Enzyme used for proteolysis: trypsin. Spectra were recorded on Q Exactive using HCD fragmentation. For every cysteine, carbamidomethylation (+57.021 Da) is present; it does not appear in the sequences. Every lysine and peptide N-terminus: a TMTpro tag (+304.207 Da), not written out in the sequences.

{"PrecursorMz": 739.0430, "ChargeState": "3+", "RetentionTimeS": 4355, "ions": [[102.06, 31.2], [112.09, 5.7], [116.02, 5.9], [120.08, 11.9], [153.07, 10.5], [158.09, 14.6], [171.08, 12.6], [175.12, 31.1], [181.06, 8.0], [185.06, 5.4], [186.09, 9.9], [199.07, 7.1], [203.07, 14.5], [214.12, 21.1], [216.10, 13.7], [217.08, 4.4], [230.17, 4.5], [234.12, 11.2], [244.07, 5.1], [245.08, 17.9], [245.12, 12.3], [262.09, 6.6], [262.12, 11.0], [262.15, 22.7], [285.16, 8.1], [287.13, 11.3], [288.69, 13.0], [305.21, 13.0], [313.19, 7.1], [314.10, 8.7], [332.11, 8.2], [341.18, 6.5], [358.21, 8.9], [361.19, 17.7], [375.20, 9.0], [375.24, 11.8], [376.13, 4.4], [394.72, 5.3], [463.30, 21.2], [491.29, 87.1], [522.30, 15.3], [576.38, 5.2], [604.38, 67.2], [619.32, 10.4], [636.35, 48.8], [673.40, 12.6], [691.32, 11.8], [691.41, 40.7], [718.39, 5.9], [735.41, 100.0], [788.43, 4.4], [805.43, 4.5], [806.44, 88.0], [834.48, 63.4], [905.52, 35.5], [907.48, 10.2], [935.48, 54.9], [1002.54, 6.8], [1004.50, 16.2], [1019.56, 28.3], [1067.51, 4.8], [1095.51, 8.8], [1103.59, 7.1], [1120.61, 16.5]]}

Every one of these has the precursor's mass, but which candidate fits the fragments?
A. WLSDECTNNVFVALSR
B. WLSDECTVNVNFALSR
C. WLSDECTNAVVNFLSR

C
How many b and y ions does each candidate match? 12 for A, 11 for B and 16 for C.

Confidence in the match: 0.99
Peak assignments:
102.06 imm E
112.09 imm R-NH3
120.08 imm F
158.09 y1-NH3
175.12 y1
185.06 int(SD-H2O)
186.09 int(NA)
203.07 int(SD)
214.12 int(VN)
216.10 int(TN)
217.08 int(DE-CO)
234.12 int(NF-CO)
244.07 int(CT-H2O)
245.08 int(DE)
245.12 y2-NH3
262.09 int(CT)
262.12 int(NF)
262.15 y2
285.16 int(NAV)
287.13 int(TNA)
305.21 intact tag
313.19 int(VVN)
314.10 int(SDE-H2O)
332.11 int(SDE)
358.21 y3-NH3
361.19 int(VNF)
375.20 int(NFL)
375.24 y3
376.13 int(CTN)
463.30 a1
491.29 b1
522.30 y4
576.38 a2
604.38 b2
619.32 y5-NH3
636.35 y5
673.40 b3-H2O
691.41 b3
718.39 y6-NH3
735.41 y6
788.43 b4-H2O
806.44 b4
834.48 y7
905.52 y8
935.48 b5
1002.54 y9-NH3
1019.56 y9
1067.51 a6
1095.51 b6
1103.59 y10-NH3
1120.61 y10